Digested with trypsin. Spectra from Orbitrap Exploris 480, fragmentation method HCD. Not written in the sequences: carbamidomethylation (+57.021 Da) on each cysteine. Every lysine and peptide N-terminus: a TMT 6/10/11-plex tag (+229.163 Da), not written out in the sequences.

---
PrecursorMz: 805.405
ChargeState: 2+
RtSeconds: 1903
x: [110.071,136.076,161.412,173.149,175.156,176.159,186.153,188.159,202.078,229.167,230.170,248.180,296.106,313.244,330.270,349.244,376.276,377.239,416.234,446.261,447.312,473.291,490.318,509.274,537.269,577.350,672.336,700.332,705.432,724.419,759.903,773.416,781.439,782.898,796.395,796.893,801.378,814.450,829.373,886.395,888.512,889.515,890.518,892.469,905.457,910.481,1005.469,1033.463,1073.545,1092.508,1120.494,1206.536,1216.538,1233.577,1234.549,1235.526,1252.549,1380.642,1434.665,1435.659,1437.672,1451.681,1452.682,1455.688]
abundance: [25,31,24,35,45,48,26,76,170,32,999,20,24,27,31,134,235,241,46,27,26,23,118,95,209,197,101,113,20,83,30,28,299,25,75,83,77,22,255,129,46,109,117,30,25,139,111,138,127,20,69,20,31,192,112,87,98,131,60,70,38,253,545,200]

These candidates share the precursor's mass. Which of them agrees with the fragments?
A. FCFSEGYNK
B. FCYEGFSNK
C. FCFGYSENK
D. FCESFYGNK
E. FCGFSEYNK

Choose B, FCYEGFSNK. Matching b and y ions: 8 for A, 16 for B, 8 for C, 8 for D and 8 for E.

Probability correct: 99%
Assignments:
376.276  y1
490.318  y2
577.350  y3
724.419  y4
781.439  y5
910.481  y6
1073.545  y7
1233.577  y8
377.239  b1
537.269  b2
700.332  b3
829.373  b4
886.395  b5
1033.463  b6
1120.494  b7
1234.549  b8
473.291  y2-NH3
892.469  y6-H2O
1216.538  b8-H2O
349.244  a1
509.274  a2
672.336  a3
801.378  a4
1005.469  a6
1092.508  a7
1206.536  a8
796.395  prec-H2O 2+
796.893  prec-NH3 2+
136.076  imm(Y)
230.170  whole tag